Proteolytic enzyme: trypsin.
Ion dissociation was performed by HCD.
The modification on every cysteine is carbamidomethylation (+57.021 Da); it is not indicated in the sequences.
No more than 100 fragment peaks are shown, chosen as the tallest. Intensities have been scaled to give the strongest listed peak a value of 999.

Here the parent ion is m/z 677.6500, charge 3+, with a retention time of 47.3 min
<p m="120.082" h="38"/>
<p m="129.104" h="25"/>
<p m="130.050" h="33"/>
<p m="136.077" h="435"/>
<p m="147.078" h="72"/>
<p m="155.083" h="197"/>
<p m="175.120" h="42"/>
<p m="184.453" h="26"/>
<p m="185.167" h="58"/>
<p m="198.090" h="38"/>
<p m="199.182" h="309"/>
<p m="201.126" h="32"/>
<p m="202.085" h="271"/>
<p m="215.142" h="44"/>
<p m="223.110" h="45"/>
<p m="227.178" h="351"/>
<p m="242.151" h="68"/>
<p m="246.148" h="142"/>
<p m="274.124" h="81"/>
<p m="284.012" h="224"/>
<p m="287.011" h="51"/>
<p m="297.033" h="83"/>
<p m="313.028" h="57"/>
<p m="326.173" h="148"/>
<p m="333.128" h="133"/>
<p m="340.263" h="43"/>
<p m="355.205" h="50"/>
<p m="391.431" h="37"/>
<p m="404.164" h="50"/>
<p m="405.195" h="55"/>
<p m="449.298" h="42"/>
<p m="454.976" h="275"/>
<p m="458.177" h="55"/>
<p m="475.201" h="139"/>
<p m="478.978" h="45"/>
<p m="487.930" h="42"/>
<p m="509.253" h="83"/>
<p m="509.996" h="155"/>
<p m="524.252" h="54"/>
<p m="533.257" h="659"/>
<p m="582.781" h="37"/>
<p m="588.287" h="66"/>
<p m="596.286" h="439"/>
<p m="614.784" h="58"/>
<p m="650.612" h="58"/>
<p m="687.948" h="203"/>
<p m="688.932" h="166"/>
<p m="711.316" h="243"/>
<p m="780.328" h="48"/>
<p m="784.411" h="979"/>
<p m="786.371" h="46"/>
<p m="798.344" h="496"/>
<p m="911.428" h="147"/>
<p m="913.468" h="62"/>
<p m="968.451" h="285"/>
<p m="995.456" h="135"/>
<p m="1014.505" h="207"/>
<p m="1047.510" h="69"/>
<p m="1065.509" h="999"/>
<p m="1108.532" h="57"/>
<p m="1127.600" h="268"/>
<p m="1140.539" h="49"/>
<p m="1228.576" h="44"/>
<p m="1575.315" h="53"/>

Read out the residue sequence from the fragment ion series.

The precursor at m/z 677.6500 with charge 3+ has a neutral mass of 2029.928 Da.

y series from the C-terminal end, starting value H2O + H+ (19.018):
y1 175.120: +156.102 = R
y ion 509.253: +334.133 = a gap of unknown composition
y ion 596.286: +87.033 = S
y ion 711.316: +115.030 = D
y ion 798.344: +87.028 = S
y ion 911.428: +113.084 = L/I
y ion 968.451: +57.023 = G
y ion 1065.509: +97.058 = P
y ion 1228.576: +163.067 = Y
Last y ion to whole peptide (MH+): 802.36 = a gap of unknown composition

b ladder as read from the N-terminus, with a proton (1.007) as the base:
b2 202.085: +201.078 = a gap, perhaps N + S
b3 333.128: +131.043 = M
b4 404.164: +71.036 = A
b5 475.201: +71.037 = A
b6 588.287: +113.086 = L/I

The complement of y 1228.576 lies 215.08 from b 588.287: a gap, perhaps N + T, or Q + S

From these steps alone: [201.078]MAAL[215.08]YPGLSDS[334.133]R. Each L may be isoleucine.

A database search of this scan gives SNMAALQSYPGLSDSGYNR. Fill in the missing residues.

201.078: SN, 201.075 by calculation
215.08: QS, 215.091 by calculation
334.133: GYN, 334.128 by calculation
Total: 2029.916 Da calculated, 2029.928 Da from the precursor.

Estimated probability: 99%
Labelled peaks:
  175.120 y1
  509.253 y4
  596.286 y5
  711.316 y6
  798.344 y7
  911.428 y8
  968.451 y9
  1065.509 y10
  533.257 y10^2
  1228.576 y11
  614.784 y11^2
  202.085 b2
  333.128 b3
  404.164 b4
  475.201 b5
  588.287 b6
  780.328 y7-18
  1047.510 y10-18
  524.252 y10-18^2
  458.177 b5-17
  155.083 internal-PG
  201.126 internal-LS
  242.151 internal-LQ
  274.124 internal-MAA
  136.077 imm. Y